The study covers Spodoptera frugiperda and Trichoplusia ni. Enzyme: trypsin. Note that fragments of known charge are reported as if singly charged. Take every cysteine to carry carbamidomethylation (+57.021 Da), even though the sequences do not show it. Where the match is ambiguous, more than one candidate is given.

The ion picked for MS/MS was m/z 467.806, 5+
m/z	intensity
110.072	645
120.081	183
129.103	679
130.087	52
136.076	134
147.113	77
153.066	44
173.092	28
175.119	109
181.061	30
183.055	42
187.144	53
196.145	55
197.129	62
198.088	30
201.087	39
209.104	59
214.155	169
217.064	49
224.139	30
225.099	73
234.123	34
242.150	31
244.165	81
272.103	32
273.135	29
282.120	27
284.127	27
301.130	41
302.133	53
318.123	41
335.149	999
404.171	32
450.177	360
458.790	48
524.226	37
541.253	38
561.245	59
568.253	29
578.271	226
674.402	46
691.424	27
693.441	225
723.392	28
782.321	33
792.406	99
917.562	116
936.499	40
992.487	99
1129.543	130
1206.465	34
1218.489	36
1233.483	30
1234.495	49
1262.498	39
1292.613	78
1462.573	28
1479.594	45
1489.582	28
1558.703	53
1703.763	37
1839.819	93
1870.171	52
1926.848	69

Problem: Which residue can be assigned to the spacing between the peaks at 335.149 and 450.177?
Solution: A difference of 115.028 is observed; it matches asparagine (N) with deamidation, residue mass 115.027.

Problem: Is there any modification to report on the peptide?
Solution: Yes, it bears oxidation on M1 and deamidation on N17.

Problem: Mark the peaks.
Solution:
* 175.119 = y1
* 335.149 = y2
* 450.177 = y3
* 578.271 = y4
* 792.406 = y6
* 992.487 = y8
* 1129.543 = y9
* 1292.613 = y10
* 1558.703 = y12
* 568.253 = y14^3+
* 1839.819 = y15
* 1926.848 = y16
* 1206.465 = b10
* 318.123 = y2-NH3
* 561.245 = y4-NH3
* 198.088 = b2-CH4SO
* 173.092 = internal-AE-CO
* 201.087 = internal-AE
* 209.104 = internal-HA
* 225.099 = internal-SH
* 273.135 = internal-YH-CO
* 282.120 = internal-SHG
* 284.127 = internal-AET-H2O
* 301.130 = internal-YH
* 302.133 = internal-AET
* 110.072 = immonium H
* 120.081 = immonium F
* 136.076 = immonium Y

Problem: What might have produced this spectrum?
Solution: M[+15.9949]NFSHGSHEYHAETIKN[+0.9840]CR
Assignment confidence: very strong

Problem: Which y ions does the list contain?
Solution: y1, y2, y3, y4, y6, y8, y9, y10, y12, y14, y15 and y16.

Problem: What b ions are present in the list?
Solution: b10.

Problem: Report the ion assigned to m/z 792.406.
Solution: Peak at m/z 792.406, assigned y6: the last 6 residues (TIKNCR), charge 1+.